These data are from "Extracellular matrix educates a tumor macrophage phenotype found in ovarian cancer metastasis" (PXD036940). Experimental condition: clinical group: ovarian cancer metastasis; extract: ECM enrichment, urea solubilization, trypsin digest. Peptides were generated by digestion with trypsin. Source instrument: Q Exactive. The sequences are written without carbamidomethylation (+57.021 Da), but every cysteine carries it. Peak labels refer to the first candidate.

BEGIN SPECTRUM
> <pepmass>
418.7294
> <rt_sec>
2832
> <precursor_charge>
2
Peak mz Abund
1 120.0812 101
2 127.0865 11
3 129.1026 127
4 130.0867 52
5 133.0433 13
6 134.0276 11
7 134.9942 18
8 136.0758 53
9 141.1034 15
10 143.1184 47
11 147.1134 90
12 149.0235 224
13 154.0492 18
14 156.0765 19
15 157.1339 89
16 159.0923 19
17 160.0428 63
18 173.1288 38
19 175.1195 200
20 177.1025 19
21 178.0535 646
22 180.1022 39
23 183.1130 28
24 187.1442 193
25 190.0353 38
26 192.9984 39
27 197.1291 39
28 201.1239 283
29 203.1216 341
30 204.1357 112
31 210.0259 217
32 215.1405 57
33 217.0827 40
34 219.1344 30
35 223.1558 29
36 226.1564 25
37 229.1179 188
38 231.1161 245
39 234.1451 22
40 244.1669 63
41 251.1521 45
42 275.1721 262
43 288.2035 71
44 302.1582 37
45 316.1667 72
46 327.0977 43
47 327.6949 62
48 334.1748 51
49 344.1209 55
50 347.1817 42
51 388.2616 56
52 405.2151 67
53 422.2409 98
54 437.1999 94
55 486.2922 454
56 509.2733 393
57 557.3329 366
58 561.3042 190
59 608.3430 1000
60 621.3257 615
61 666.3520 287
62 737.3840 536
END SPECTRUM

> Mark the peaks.
y1 = 147.1134, y2 = 204.1357, y3 = 275.1721, y4 = 422.2409, y5 = 509.2733, y6 = 608.3430, y7 = 737.3840, b2 = 229.1179, y1-H2O = 129.1026, y1-NH3 = 130.0867, y4-NH3 = 405.2151, a2 = 201.1239, int. VSF-H2O = 316.1667, int. VSF = 334.1748, immonium F = 120.0812

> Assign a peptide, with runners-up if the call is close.
VEVSFAGK (prob. 0.99)